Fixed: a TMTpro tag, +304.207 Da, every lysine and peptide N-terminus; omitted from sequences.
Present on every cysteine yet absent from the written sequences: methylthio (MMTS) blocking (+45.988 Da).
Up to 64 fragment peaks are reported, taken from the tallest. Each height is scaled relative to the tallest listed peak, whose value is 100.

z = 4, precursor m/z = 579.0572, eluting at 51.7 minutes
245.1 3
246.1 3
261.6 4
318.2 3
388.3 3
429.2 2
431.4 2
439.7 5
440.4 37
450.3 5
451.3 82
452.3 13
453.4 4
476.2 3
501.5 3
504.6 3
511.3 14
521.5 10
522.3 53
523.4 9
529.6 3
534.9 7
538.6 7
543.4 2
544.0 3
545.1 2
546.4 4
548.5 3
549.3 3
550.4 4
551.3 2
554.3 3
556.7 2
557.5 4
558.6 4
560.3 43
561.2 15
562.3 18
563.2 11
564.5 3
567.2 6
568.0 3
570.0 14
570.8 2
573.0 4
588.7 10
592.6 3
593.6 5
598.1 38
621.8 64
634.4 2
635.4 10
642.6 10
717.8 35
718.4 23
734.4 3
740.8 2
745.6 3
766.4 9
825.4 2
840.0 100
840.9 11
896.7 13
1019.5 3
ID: QGDEVSVHYDPM[Oxidation]IAK
ID confidence: high
Not ruled out: none
Modifications: oxidation on M12 | Backbone bonds with an ion: 7 of 14 | Organism: Homo sapiens | Stretches of unproven order: Q1-E4, V5-V7, H8-D10
Explained peaks: 440.4 [y_5(2+)], 451.3 [y_1], 452.3 [y_1 iso1], 522.3 [y_2], 523.4 [y_2 iso1], 635.4 [y_3], 717.8 [b_10(2+)], 734.4 [b_4], 766.4 [b_11(2+)], 840.0 [b_12(2+)], 896.7 [b_13(2+)], 1019.5 [b_7]

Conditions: The biological source of the sample is Homo sapiens. Experimental condition: strain: neuroblastoma cell line expressing inducible ALK-BirA*; material: cells; extract: streptavidin pull-down of biotinylated proteins. Protease for the digest: trypsin. MS instrument: Orbitrap Fusion Lumos | fragmentation: CID. Low-resolution MS/MS; allow 0.5 m/z on fragment masses.